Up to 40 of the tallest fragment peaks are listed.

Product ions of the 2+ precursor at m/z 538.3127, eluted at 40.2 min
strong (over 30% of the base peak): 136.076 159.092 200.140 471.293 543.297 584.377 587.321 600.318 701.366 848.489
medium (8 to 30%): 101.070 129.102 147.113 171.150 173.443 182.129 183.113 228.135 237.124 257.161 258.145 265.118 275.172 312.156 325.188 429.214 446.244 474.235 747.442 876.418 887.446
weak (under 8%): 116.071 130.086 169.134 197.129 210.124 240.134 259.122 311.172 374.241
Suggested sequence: QVTYLPVQK
Reliability: 99%
PTMs: none; Calculated mass: 1074.6073 Da; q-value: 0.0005; From protein: Cysteine desulfurase (NFS1, Q9Y697); Position in protein: 172-180; Taxon: Homo sapiens; Neutral mass: 1074.611 Da; Order not fixed by the main ion series: Q1-V2
Peak identities: 147.113 is y1+; 275.172 is y2+; 374.241 is y3+; 471.293 is y4+; 584.377 is y5+; 747.442 is y6+; 848.489 is y7+; 228.135 is b2+; 129.102 is y1-H2O+; 130.086 is y1-NH3+; 257.161 is y2-H2O+; 258.145 is y2-NH3+; 210.124 is b2-H2O+; 311.172 is b3-H2O+; 312.156 is b3-NH3+; 474.235 is b4-H2O+; 587.321 is b5-H2O+; 101.070 is a1+; 200.140 is a2+; 169.134 is int(PV-CO); 197.129 is int(PV); 237.124 is int(TY-CO); 265.118 is int(TY); 325.188 is int(PVQ); 136.076 is Imm-Y
Another precursor seems to contribute: STWTGPPAMK [z=2] - 446.244 is y4+; 543.297 is y5+; 600.318 is y6+; 701.366 is y7+; 887.446 is y8+

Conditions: Sample from Homo sapiens. Proteolytic digestion was not part of the sample preparation. Spectra from Orbitrap Fusion.